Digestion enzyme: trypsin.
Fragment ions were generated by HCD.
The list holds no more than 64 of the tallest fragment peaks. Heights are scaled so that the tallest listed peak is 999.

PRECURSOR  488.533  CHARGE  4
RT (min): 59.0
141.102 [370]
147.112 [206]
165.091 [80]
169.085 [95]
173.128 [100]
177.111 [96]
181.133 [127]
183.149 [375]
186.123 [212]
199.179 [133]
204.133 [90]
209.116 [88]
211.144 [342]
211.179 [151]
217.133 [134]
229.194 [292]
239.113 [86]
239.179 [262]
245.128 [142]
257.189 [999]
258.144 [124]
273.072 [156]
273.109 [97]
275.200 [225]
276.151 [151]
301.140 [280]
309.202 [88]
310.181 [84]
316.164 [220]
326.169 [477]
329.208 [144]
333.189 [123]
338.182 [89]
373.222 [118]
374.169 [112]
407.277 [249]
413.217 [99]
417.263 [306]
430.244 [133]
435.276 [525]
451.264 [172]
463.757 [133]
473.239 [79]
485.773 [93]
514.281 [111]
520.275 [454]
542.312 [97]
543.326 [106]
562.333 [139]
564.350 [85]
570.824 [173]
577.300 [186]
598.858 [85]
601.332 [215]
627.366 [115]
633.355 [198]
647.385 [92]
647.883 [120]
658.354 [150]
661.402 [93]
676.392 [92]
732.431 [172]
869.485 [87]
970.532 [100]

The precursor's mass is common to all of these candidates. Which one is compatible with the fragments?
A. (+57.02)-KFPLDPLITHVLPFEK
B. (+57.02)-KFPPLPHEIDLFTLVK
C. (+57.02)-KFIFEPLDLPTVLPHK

A, that is, (+57.02)-KFPLDPLITHVLPFEK. Matched fragment ions of the b and y series: 16 for A, 4 for B and 3 for C.

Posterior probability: 90%
Ion assignments: {"147.11": "y1", "186.12": "b1", "258.14": "y2-H2O", "276.15": "y2", "316.16": "b2-NH3", "326.17": "PLD internal", "333.19": "b2", "338.18": "THV internal", "374.17": "PFE internal", "413.22": "b3-NH3", "430.24": "b3", "451.26": "ITHV internal", "473.24": "FPLD internal", "485.77": "y8(2+)", "520.28": "y4", "542.31": "y9(2+)", "543.33": "b4", "562.33": "PLITH internal", "598.86": "y10(2+)", "601.33": "b10-H2O(2+)", "633.36": "y5", "647.39": "y11(2+)", "647.88": "y11(2+)+i", "658.35": "b5", "661.40": "PLITHV internal", "732.43": "y6", "869.49": "y7", "970.53": "y8"}